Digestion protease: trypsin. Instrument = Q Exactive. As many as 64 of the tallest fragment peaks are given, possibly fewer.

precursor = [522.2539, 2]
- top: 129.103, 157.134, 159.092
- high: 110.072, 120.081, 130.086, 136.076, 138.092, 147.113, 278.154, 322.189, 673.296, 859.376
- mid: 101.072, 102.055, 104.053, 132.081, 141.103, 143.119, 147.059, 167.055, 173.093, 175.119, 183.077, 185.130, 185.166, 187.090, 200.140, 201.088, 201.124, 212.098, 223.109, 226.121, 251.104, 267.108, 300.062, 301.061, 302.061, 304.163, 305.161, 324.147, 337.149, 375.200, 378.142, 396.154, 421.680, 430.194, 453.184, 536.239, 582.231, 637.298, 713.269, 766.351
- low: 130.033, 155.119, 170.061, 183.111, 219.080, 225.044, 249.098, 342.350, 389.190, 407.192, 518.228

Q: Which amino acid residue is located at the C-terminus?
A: K, lysine.

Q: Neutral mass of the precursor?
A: With 1.00728 as the proton mass, (m/z − 1.00728) × 2 = 1042.493 Da.

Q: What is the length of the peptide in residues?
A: 8 residues long.

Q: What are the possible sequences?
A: ALWHEEMK
Est. probability: 99%
Lower-ranked matches: n/a

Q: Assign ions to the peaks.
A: 102.055 = imm E | 104.053 = imm M | 110.072 = imm H | 129.103 = y1-18 | 130.086 = y1-17 | 147.113 = y1 | 157.134 = a2 | 159.092 = imm W | 185.130 = b2 | 249.098 = internal HE-18 | 267.108 = internal HE | 278.154 = y2 | 324.147 = internal WH | 337.149 = y5^2 | 378.142 = internal HEE-18 | 389.190 = y3-18 | 396.154 = internal HEE | 407.192 = y3 | 421.680 = y6-17^2 | 430.194 = y6^2 | 518.228 = y4-18 | 536.239 = y4 | 582.231 = internal WHEE | 637.298 = b5 | 673.296 = y5 | 766.351 = b6 | 859.376 = y6

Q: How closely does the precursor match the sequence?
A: The error is +2.5 ppm, given a calculated m/z of 522.2526.

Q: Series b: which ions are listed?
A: b2, b5 and b6.

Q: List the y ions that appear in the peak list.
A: y1, y2, y3, y4, y5 and y6.

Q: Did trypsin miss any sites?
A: None were missed.